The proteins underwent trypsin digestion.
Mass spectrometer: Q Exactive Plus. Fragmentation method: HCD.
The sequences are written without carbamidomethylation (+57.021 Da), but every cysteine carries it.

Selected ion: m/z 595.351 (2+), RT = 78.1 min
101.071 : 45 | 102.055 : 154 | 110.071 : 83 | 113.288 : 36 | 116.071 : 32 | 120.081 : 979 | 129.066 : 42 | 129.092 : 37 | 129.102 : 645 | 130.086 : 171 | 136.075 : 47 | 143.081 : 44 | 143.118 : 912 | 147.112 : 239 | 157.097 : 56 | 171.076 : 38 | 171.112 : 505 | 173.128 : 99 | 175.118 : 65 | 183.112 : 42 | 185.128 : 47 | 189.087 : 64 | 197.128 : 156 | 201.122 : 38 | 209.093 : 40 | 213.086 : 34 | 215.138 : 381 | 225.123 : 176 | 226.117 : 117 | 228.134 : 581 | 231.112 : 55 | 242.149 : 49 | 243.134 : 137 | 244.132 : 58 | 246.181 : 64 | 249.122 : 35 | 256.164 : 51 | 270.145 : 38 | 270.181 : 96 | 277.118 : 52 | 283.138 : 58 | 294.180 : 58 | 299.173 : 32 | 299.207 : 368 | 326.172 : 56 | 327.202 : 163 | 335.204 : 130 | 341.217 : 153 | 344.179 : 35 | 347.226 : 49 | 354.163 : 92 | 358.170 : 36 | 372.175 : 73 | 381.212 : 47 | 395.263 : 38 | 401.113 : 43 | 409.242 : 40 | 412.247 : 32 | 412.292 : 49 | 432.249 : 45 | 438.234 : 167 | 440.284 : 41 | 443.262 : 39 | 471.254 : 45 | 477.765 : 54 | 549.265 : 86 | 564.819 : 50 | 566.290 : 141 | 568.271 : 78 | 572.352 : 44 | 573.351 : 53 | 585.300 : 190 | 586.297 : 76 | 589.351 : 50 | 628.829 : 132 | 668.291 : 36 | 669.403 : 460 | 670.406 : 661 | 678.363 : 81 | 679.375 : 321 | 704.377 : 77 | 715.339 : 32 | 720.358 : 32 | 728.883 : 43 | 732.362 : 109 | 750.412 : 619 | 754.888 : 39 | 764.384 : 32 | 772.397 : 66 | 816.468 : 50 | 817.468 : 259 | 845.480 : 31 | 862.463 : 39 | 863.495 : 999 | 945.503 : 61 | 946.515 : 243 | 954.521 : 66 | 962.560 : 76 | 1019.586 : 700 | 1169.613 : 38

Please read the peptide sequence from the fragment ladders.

Neutral mass 1188.687 Da (precursor m/z 595.351, 2+).

Reading from the C-terminal end, the y series starts at water plus a proton (19.018):
y1 147.112: +128.094 = K
y2 294.180: +147.068 = F
y3 381.212: +87.032 = S
y4 438.234: +57.022 = G
y5 566.290: +128.056 = Q
y6 679.375: +113.085 = L/I
y7 750.412: +71.037 = A
y8 863.495: +113.083 = L/I
y9 962.560: +99.065 = V
y10 1019.586: +57.026 = G
Interval from the last y ion to the full peptide (MH+): 170.11 = possibly A + V, or G + L/I (order not shown)

b series, N-terminal residue first, counted from a proton (1.007):
b2 171.112: +170.105 = possibly A + V, or G + L/I (order not shown)
b3 228.134: +57.022 = G
b4 327.202: +99.068 = V
b5 440.284: +113.082 = L/I

Result: (170.105 Da)GVLALQGSFK, incomplete where a mass is shown. Each L may be isoleucine.

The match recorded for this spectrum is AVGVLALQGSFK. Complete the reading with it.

170.105 = AV (calculated 170.106)
Its calculated mass is 1188.687 Da, and the precursor gives 1188.687.

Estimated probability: 99%
Fragment matches:
y1 +K	147.112
y2 +F	294.180
y3 +S	381.212
y4 +G	438.234
y5 +Q	566.290
y6 +L	679.375
y7 +A	750.412
y8 +L	863.495
y8(2+)	432.249
y9 +V	962.560
y10 +G	1019.586
b2 +AV	171.112
b3 +G	228.134
b4 +V	327.202
b5 +L	440.284
y1-H2O	129.102
y1-NH3	130.086
y5-NH3	549.265
y8-H2O	845.480
a2	143.118
a4	299.207
a5	412.292
internal VG	157.097
internal LA	185.128
internal LQ	242.149
internal VGV	256.164
internal GVL	270.181
internal GVLA	341.217
imm. Q	101.071
imm. F	120.081